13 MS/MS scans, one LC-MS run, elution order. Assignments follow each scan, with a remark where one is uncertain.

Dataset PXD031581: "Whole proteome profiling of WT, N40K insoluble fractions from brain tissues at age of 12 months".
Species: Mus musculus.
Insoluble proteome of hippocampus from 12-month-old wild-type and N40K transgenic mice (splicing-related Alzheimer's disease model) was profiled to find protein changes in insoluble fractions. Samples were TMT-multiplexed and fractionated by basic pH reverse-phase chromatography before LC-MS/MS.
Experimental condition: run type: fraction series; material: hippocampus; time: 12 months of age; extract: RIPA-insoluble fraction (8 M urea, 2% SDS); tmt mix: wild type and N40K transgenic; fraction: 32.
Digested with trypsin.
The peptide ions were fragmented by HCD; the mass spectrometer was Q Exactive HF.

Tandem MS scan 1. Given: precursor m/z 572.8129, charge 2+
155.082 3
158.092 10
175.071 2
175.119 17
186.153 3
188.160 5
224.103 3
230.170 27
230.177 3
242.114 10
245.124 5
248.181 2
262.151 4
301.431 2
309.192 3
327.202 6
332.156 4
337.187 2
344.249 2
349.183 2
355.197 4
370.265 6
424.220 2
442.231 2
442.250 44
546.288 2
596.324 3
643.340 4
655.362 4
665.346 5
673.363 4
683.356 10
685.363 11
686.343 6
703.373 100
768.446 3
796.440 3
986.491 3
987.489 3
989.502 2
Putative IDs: {"[TMT6plex]-PDPGSLSSR": "secure, 99%"}
Monoisotopic mass: 1143.6087 Da
Explained intensity: 84%
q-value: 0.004
Order not fixed by the main ion series: P1-D2, P3-G4
Ions assigned: 703.373 [y7], 442.250 [b2], 230.170 [cleaved tag], 175.119 [y1], 685.363 [y7-H2O], 158.092 [y1-NH3], 683.356 [b5], 242.114 [int. PGS], 686.343 [y7-NH3], 665.346 [b5-H2O], 245.124 [y2-NH3], 355.197 [int. PGSL], 332.156 [y3-NH3], 262.151 [y2], 655.362 [a5], 596.324 [b4], 224.103 [int. PGS-H2O], 768.446 [a6], 796.440 [b6], 155.082 [int. PG], 442.231 [int. PGSLS], 349.183 [y3], 175.071 [int. SS]

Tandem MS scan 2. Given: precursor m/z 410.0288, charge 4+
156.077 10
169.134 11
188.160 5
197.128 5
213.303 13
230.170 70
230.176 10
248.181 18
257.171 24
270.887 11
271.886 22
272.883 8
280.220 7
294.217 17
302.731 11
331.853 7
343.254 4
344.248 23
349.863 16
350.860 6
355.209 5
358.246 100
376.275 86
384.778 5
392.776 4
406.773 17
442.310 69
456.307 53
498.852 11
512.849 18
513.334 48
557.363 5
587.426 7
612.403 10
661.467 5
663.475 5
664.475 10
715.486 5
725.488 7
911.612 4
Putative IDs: {"[TMT6plex]-K[TMT6plex]QPVLVHK[TMT6plex] at M+1": "secure, 99%"}
Monoisotopic mass: 1635.0804 Da
Explained intensity: 62%
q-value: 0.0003
Order not fixed by the main ion series: none
Ions assigned: 358.246 [b2++], 376.275 [y1], 230.170 [cleaved tag], 456.307 [b4++], 513.334 [y2], 257.171 [y2++], 512.849 [b5++], 406.773 [b3++], 294.217 [b1++], 169.134 [int. PV-CO], 612.403 [y3], 725.488 [y4], 587.426 [b1], 197.128 [int. PV], 715.486 [b2], 911.612 [b4]

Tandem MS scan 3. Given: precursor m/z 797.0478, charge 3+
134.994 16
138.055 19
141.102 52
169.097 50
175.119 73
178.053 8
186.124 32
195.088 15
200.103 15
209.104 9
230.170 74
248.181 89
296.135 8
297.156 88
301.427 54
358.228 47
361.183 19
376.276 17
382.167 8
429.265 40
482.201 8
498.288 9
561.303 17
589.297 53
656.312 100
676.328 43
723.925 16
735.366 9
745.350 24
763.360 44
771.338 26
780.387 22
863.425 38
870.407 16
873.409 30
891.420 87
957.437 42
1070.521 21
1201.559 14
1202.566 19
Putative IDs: {"[TMT6plex]-QAC[Carbamidomethyl]SSQPAQMLSVDTGHADR at M+1": "secure, 98%"}
Monoisotopic mass: 2387.1161 Da
Explained intensity: 78%
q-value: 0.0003
Order not fixed by the main ion series: P7-Q9, T15-H17, A18-D19
Ions assigned: 656.312 [y6], 297.156 [int. QPA], 891.420 [b6], 230.170 [cleaved tag], 175.119 [y1], 589.297 [b3], 141.102 [int. PA-CO], 169.097 [int. PA], 358.228 [b1], 763.360 [b5], 676.328 [b4], 957.437 [y9], 429.265 [b2], 863.425 [a6], 873.409 [b6-H2O], 771.338 [y7], 745.350 [b5-H2O], 1070.521 [y10], 361.183 [y3], 1202.566 [y11 iso1], 561.303 [a3], 870.407 [y8], 200.103 [int. AQ], 195.088 [int. GH], 1201.559 [y11], 735.366 [a5], 209.104 [int. HA], 296.135 [int. TGH]

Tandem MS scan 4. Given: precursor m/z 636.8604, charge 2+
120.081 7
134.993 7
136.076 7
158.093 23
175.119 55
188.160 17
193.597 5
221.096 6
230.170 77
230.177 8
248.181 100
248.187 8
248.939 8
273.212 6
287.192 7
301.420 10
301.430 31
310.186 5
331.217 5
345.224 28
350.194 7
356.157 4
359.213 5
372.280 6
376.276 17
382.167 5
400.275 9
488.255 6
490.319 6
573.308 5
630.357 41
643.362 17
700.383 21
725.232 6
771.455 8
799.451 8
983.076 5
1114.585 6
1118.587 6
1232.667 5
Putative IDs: {"[TMT6plex]-GLQN[Deamidated]GVEGLR": "secure, 98%"}
Monoisotopic mass: 1271.7037 Da
Explained intensity: 49%
Order not fixed by the main ion series: Q3-N4, G8-L9
Ions assigned: 230.170 [cleaved tag], 175.119 [y1], 630.357 [y6], 345.224 [y3], 158.093 [y1-NH3], 700.383 [b5], 643.362 [b4], 400.275 [b2], 799.451 [b6], 771.455 [a6], 287.192 [b1], 372.280 [a2]

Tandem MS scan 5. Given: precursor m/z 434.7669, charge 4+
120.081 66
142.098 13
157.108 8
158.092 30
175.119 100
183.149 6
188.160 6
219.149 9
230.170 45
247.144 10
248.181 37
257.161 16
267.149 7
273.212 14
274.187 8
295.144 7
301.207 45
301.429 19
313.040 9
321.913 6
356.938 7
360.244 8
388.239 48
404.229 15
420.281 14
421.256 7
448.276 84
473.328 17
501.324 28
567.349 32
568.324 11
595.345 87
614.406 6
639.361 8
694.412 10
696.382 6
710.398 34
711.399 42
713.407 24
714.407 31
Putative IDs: {"[TMT6plex]-ASILEPLTRPRPR at M+1": "probable, 85%"}
Monoisotopic mass: 1734.0467 Da
Explained intensity: 36%
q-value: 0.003
Order not fixed by the main ion series: E5-P12
Ions assigned: 175.119 [y1], 388.239 [b2], 230.170 [cleaved tag], 301.207 [b1], 158.092 [y1-NH3], 501.324 [b3], 473.328 [a3], 273.212 [a1], 157.108 [y1-H2O], 360.244 [a2], 614.406 [b4]

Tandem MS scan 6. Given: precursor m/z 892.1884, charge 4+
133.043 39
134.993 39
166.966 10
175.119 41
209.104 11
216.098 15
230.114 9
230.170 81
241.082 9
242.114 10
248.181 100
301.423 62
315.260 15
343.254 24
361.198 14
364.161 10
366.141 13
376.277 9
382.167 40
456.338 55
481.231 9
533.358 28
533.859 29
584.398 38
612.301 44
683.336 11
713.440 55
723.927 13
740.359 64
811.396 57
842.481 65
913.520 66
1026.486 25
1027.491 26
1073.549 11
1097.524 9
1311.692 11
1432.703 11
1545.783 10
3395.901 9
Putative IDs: {"[TMT6plex]-ILQEEAC[Carbamidomethyl]QTEIPEHAQTASTASQAGAGGHWR at M+2": "probable, 95%"}
Monoisotopic mass: 3562.7062 Da
Explained intensity: 66%
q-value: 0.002
Order not fixed by the main ion series: Q8-T20, S22-Q23, G27-H29
Ions assigned: 230.170 [cleaved tag], 913.520 [b6], 842.481 [b5], 740.359 [y7], 811.396 [y8], 713.440 [b4], 456.338 [b2], 612.301 [y5], 175.119 [y1], 133.043 [Imm-C(cam)], 584.398 [b3], 1027.491 [y10 iso1], 1026.486 [y10], 343.254 [b1], 315.260 [a1], 216.098 [int. SQ], 361.198 [y2], 1073.549 [b7], 683.336 [y6], 209.104 [int. HA], 364.161 [int. PEH], 1097.524 [y11], 230.114 [int. QT], 481.231 [y3-NH3]

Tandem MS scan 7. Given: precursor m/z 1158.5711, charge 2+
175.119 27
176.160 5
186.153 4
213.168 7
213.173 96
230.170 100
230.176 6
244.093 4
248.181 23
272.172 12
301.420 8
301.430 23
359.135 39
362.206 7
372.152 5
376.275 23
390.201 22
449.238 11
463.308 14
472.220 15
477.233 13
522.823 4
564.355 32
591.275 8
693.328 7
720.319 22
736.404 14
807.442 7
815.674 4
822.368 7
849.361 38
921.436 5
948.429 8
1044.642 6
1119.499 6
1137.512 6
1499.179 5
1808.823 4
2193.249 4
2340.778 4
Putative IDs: {"[TMT6plex]-C[Carbamidomethyl]SNEEVTSMIQAGDTSK[TMT6plex] at M+1": "secure, 99%"}
Monoisotopic mass: 2314.1187 Da
Explained intensity: 50%
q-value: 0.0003
Order not fixed by the main ion series: T7-Q11, G13-D14
Ions assigned: 230.170 [cleaved tag], 849.361 [b5], 564.355 [y3], 376.275 [y1], 720.319 [b4], 390.201 [b1], 463.308 [y2], 736.404 [y5], 477.233 [b2], 449.238 [a2], 591.275 [b3], 948.429 [b6], 362.206 [a1], 807.442 [y6], 372.152 [int. QAGD], 244.093 [int. AGD]

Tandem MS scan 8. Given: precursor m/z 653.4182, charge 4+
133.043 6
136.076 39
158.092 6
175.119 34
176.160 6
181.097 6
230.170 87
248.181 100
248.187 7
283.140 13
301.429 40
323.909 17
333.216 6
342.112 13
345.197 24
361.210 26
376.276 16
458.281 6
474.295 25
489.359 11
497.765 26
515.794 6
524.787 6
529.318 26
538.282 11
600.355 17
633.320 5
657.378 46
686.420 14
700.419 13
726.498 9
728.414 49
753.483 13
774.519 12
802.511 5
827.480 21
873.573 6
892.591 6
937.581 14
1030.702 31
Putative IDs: {"[TMT6plex]-DLAAGAVPAN[Deamidated]LK[TMT6plex]PSK[TMT6plex]IK[TMT6plex]": "uncertain, 55%", "[TMT6plex]-DLAAGAVPANLK[TMT6plex]PSK[TMT6plex]IK[TMT6plex] at M+1": "outside chance, 35%"}
Ions assigned (top candidate): 230.170 [cleaved tag], 728.414 [b6], 657.378 [b5], 1030.702 [y5], 529.318 [b3], 345.197 [b1], 827.480 [b7], 600.355 [b4], 376.276 [y1], 700.419 [a6], 489.359 [y2], 458.281 [b2], 892.591 [y10++]

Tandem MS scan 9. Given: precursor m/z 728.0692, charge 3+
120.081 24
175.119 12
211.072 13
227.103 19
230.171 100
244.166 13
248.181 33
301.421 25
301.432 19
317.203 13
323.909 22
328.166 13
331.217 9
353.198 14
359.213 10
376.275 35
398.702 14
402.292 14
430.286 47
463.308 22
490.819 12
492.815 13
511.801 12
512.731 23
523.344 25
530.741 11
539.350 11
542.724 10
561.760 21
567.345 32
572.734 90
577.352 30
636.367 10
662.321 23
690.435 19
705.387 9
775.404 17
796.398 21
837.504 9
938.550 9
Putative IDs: {"[TMT6plex]-ESSELLRIEQEDFK[TMT6plex] at M+1": "favoured, 80%"}
Ions assigned: 230.171 [cleaved tag], 376.275 [y1], 523.344 [y2], 120.081 [Imm-F], 662.321 [b4], 775.404 [b5], 359.213 [b1], 331.217 [a1]

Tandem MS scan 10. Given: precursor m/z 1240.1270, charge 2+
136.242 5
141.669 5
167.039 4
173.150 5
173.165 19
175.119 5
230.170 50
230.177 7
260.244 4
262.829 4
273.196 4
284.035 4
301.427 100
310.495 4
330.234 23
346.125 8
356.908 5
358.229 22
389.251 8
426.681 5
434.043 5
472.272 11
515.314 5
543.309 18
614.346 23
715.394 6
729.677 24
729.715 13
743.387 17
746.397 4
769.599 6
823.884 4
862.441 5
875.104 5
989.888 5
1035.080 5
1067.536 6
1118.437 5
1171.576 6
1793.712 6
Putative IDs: {"[TMT6plex]-QNAAEQNANQIFSVSEEITR at M+1": "probable, 85%"}
Monoisotopic mass: 2477.2349 Da
Explained intensity: 43%
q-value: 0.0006
Order not fixed by the main ion series: Q6-I11, F12-E17, I18-T19
Ions assigned: 230.170 [cleaved tag], 614.346 [b4], 330.234 [a1], 358.229 [b1], 543.309 [b3], 743.387 [b5], 472.272 [b2], 389.251 [y3], 346.125 [int. SEE], 715.394 [a5], 1067.536 [y9], 515.314 [a3], 175.119 [y1]

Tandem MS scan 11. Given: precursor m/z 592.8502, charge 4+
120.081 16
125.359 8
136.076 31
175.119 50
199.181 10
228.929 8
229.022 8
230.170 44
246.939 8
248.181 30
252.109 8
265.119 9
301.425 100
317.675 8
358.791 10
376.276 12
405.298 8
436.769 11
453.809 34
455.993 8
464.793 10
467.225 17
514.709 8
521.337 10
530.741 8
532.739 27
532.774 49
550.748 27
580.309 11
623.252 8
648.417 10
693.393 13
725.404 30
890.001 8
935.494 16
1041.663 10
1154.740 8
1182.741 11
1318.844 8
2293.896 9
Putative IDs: {"[TMT6plex]-TLRDQLLLLHNQLLYER at M+1": "probable, 90%"}
Monoisotopic mass: 2366.3637 Da
Explained intensity: 29%
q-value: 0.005
Order not fixed by the main ion series: T1-L8, N11-Q12, Y15-E16
Ions assigned: 175.119 [y1], 230.170 [cleaved tag], 136.076 [Imm-Y], 467.225 [y3], 935.494 [y7], 693.393 [y5], 1182.741 [b8], 580.309 [y4], 648.417 [b9++], 1154.740 [a8]

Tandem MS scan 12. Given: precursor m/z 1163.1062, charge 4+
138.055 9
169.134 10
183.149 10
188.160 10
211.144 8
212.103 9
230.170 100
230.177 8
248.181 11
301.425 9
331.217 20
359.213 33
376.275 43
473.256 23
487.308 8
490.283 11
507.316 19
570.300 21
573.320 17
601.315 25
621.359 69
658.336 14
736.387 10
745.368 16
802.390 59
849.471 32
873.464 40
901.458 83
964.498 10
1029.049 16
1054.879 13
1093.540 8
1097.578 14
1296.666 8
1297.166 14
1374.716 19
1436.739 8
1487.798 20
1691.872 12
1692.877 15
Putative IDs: {"[TMT6plex]-ENQGSGVPVSGPNLSTTRPIQQDLGRQDLPLAEDLDNMK[TMT6plex] at M+1": "outside chance, 25%", "[TMT6plex]-ENQGSGVPVSGPNLSTTR[Deamidated]PIQQDLGRQDLPLAEDLDNMK[TMT6plex]": "outside chance, 25%", "[TMT6plex]-ENQGSGVPVSGPN[Deamidated]LSTTRPIQQDLGRQDLPLAEDLDNMK[TMT6plex]": "outside chance, 15%", "[TMT6plex]-ENQGSGVPVSGPNLSTTRPIQ[Deamidated]QDLGRQDLPLAEDLDNMK[TMT6plex]": "outside chance, 10%"}
Ions assigned (top candidate): 230.170 [cleaved tag], 901.458 [b7], 621.359 [y3], 802.390 [b6], 376.275 [y1], 873.464 [a7], 359.213 [b1], 849.471 [y5], 601.315 [b3], 473.256 [b2], 331.217 [a1], 1487.798 [y11], 507.316 [y2], 1374.716 [y10], 573.320 [a3], 1029.049 [y16++], 745.368 [b5], 1297.166 [b23++ iso1], 658.336 [b4], 1097.578 [b9], 736.387 [y4], 964.498 [y6], 183.149 [int. PI-CO], 212.103 [int. PN], 211.144 [int. PI], 1093.540 [y7], 1296.666 [b23++]

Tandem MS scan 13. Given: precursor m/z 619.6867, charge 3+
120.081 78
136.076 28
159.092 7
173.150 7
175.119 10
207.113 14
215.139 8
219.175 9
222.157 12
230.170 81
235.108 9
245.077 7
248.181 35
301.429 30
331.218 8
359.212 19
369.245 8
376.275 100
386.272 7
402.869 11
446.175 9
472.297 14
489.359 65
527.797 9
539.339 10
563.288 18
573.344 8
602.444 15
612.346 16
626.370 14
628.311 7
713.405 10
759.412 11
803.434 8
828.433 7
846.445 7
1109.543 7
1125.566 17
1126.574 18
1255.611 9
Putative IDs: {"[TMT6plex]-RWGFSFDEILK[TMT6plex] at M+1": "secure, 99%"}
Monoisotopic mass: 1855.0398 Da
Explained intensity: 61%
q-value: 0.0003
Order not fixed by the main ion series: W2-D7
Ions assigned: 376.275 [y1], 230.170 [cleaved tag], 120.081 [Imm-F], 489.359 [y2], 563.288 [b7++], 1126.574 [b7 iso1], 1125.566 [b7], 612.346 [b3-NH3], 602.444 [y3], 207.113 [int. FS-CO], 759.412 [b4-NH3], 235.108 [int. FS], 846.445 [b5-NH3], 245.077 [int. DE], 159.092 [Imm-W], 386.272 [b1]